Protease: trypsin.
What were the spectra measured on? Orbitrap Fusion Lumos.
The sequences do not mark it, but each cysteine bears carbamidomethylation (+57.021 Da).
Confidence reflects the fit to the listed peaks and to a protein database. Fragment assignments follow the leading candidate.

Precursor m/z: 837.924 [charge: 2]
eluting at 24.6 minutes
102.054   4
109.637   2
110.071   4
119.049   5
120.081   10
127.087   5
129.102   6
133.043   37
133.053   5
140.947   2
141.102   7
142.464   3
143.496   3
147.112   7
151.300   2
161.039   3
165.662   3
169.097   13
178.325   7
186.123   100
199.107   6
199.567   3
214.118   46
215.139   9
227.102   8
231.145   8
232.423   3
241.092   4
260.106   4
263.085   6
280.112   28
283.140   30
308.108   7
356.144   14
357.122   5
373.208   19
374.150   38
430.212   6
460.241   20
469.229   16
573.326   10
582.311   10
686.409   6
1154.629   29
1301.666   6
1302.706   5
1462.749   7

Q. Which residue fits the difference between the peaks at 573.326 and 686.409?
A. The interval measures 113.083 and matches leucine or isoleucine (L/I), residue mass 113.084.

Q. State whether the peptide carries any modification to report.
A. No, nothing to report.

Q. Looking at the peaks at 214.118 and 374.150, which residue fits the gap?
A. The step is 160.032; cysteine (C) with carbamidomethylation has residue mass 160.031 and matches it.

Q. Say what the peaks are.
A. 147.112 y1 +K, 373.208 y3 +PE, 460.241 y4 +S, 573.326 y5 +L, 686.409 y6 +I, 1154.629 y10, 214.118 b2 +NV, 374.150 b3 +C, 129.102 y1-H2O, 357.122 b3-NH3, 186.123 a2, 199.107 int. PE-CO, 227.102 int. PE, 260.106 int. VC, 280.112 int. CF-CO, 308.108 int. CF, 356.144 int. PEE, 469.229 int. PEEL, 582.311 int. PEELI, 102.054 immonium E, 120.081 immonium F, 133.043 immonium C(cam)

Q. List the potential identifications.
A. NVCFPEELILSPEK
Conf.: 99%

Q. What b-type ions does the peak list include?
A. b2 and b3.

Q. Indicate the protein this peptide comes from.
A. Importin subunit alpha-1 (kpna2, P52171), residues 49 to 62; the same sequence is also encoded elsewhere (other genes: 1).